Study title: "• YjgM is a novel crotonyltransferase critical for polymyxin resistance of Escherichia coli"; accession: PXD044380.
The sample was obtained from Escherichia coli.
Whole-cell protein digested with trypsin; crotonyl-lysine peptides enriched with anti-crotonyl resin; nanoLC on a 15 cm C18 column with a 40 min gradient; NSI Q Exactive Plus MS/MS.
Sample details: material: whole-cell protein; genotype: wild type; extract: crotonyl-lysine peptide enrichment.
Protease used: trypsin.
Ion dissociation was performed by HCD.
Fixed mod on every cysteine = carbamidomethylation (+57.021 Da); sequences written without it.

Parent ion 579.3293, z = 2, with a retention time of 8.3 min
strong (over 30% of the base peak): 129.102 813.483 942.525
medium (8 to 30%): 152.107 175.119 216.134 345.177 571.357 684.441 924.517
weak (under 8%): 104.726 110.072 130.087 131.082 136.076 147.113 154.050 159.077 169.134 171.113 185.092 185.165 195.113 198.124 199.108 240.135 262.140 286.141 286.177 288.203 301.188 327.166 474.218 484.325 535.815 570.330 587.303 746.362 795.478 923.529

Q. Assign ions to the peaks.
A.
175.119 y1+
288.203 y2+
484.325 y3+
571.357 y4+
684.441 y5+
813.483 y6+
942.525 y7+
535.815 y8++
216.134 b2+
345.177 b3+
474.218 b4+
587.303 b5+
795.478 y6-H2O+
924.517 y7-H2O+
198.124 b2-H2O+
199.108 b2-NH3+
327.166 b3-H2O+
570.330 p-H2O++

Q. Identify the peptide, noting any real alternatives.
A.
* SKEELSK(+68.03)IR, confident

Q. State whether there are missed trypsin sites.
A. The count is 1, after K2.

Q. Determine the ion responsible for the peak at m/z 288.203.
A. What appears at m/z 288.203 is y2+, namely the last 2 residues (IR), charge 1+.

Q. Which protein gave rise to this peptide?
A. Uncharacterized protein YqjD (yqjD, P64583), residues 32 to 40.